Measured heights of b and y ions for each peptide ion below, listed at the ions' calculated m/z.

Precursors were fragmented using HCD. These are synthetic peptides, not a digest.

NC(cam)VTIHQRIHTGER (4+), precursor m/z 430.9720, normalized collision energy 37
175.119, 29 (y1);
231.619, 3 (y4(2+));
275.081, 4 (b2);
290.163, 2 (y7(3+));
300.148, 3 (y5(2+));
304.162, 2 (y2);
332.849, 2 (y8(3+));
361.183, 18 (y3);
378.536, 68 (y9(3+));
416.230, 10 (y10(3+));
434.741, 11 (y7(2+));
449.913, 16 (y11(3+));
462.231, 25 (y4);
473.242, 1 (b12(3+));
482.936, 3 (y12(3+));
498.770, 59 (y8(2+));
567.300, 100 (y9(2+));
588.281, 1 (b5);
599.290, 14 (y5);
623.842, 21 (y10(2+));
674.366, 33 (y11(2+));
712.374, 11 (y6);
723.900, 3 (y12(2+))

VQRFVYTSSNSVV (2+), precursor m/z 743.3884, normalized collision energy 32
118.086, 7 (y1);
217.155, 33 (y2);
228.134, 11 (b2);
304.187, 3 (y3);
384.235, 21 (b3);
397.221, 4 (b6(2+));
418.230, 2 (y4);
447.745, 12 (b7(2+));
491.261, 8 (b8(2+));
531.304, 20 (b4);
534.777, 4 (b9(2+));
591.799, 7 (b10(2+));
592.294, 3 (y6);
630.372, 100 (b5);
635.315, 58 (b11(2+));
693.341, 2 (y7);
793.436, 83 (b6);
894.483, 54 (b7);
955.473, 1 (y9);
981.515, 45 (b8);
1068.547, 37 (b9);
1182.590, 24 (b10);
1258.643, 4 (y11);
1269.622, 39 (b11);
1368.691, 3 (b12)

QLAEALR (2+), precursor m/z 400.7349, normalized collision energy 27
175.119, 17 (y1);
242.150, 5 (b2);
280.164, 5 (y5(2+));
288.203, 12 (y2);
313.187, 2 (b3);
359.240, 51 (y3);
488.283, 42 (y4);
559.320, 100 (y5);
672.404, 9 (y6)

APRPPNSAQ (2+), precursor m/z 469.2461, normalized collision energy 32
147.076, 100 (y1);
218.114, 18 (y2);
317.177, 6 (b6(2+));
325.198, 26 (b3);
360.693, 15 (b7(2+));
396.212, 8 (b8(2+));
613.294, 14 (y6);
633.347, 33 (b6);
720.379, 48 (b7);
791.416, 53 (b8)

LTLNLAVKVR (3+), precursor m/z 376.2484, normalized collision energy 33
175.119, 30 (y1);
215.139, 48 (b2);
251.179, 3 (y4(2+));
274.187, 16 (y2);
286.698, 10 (y5(2+));
343.240, 20 (y6(2+));
400.261, 26 (y7(2+));
402.282, 35 (y3);
442.266, 5 (b4);
456.803, 14 (y8(2+));
501.351, 56 (y4);
507.327, 7 (y9(2+));
572.388, 100 (y5);
685.472, 44 (y6);
799.515, 67 (y7);
912.599, 1 (y8)

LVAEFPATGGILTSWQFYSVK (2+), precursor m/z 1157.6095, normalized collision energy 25
213.160, 6 (b2);
284.197, 5 (b3);
333.213, 4 (y3);
413.239, 25 (b4);
496.277, 4 (y4);
560.308, 30 (b5);
643.345, 4 (y5);
728.398, 4 (b7);
829.445, 7 (b8);
877.959, 79 (y16(2+));
951.493, 36 (y17(2+));
957.483, 5 (y7);
1044.515, 14 (y8);
1051.533, 14 (y19(2+));
1056.572, 7 (b11);
1145.563, 16 (y9);
1258.647, 23 (y10);
1428.752, 14 (y12);
1485.774, 30 (y13);
1586.821, 13 (y14);
1754.911, 100 (y16);
1901.980, 6 (y17)

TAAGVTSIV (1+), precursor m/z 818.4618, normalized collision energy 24
231.170, 5 (y2);
301.151, 16 (b4);
400.219, 81 (b5);
419.250, 26 (y4);
501.267, 58 (b6);
518.318, 5 (y5);
575.340, 7 (y6);
588.299, 60 (b7);
646.377, 23 (y7);
701.383, 100 (b8)

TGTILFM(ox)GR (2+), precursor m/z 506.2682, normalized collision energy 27
159.076, 10 (b2);
232.140, 4 (y2);
260.124, 26 (b3);
320.168, 6 (y5(2+));
373.208, 10 (b4);
376.710, 6 (y6(2+));
379.176, 9 (y3);
427.234, 3 (y7(2+));
486.292, 4 (b5);
526.244, 64 (y4);
639.328, 100 (y5);
752.412, 31 (y6);
853.460, 8 (y7);
910.482, 4 (y8)

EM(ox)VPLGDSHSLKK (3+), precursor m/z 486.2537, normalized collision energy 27
147.113, 3 (y1);
275.208, 1 (y2);
277.085, 8 (b2);
350.211, 4 (y6(2+));
376.154, 3 (b3);
436.235, 6 (y8(2+));
475.324, 2 (y4);
492.777, 6 (y9(2+));
541.304, 100 (y10(2+));
590.838, 19 (y11(2+));
699.415, 2 (y6);
871.463, 10 (y8);
984.547, 4 (y9)